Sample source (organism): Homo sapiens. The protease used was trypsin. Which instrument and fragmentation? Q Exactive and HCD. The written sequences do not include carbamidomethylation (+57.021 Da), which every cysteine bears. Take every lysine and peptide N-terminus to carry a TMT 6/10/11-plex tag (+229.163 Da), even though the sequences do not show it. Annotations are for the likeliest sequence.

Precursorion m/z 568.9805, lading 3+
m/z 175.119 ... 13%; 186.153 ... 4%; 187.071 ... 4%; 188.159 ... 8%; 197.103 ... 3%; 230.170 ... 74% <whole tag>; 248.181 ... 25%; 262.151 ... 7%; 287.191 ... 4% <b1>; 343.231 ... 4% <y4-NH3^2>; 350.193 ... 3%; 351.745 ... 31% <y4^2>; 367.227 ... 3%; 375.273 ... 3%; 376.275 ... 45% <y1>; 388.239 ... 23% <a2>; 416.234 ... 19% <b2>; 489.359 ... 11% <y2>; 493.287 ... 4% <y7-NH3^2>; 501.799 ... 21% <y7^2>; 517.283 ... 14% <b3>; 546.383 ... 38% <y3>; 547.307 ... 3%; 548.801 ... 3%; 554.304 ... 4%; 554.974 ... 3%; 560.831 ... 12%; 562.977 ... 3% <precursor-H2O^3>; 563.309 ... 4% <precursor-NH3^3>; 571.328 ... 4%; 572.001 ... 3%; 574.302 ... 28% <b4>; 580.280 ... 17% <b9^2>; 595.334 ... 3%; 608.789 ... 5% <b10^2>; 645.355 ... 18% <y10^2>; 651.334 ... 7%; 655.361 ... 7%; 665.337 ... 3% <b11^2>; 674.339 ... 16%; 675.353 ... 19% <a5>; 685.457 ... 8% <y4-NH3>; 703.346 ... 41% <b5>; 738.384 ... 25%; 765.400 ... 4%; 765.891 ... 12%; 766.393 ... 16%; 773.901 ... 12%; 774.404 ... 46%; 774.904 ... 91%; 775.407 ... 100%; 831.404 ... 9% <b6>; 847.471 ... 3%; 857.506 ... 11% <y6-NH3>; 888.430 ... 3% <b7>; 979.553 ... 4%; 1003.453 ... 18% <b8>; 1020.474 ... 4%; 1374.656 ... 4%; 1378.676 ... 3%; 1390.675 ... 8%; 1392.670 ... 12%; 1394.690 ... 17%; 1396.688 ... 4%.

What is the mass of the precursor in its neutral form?
The value is 1703.920 Da, the product of (m/z − 1.00728) and 3.

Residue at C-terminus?
K = lysine.

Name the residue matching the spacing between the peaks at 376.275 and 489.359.
Spacing 113.084 -> leucine or isoleucine (L/I), residue mass 113.084.

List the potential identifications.
GETGEQGDRGIK
Confidence in the match: 99%
Other contenders: none found

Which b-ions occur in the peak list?
b1, b2, b3, b4, b5, b6, b7, b8, b9, b10 and b11.

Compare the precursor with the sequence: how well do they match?
theoretical_mz=568.9809; error=-0.7 ppm.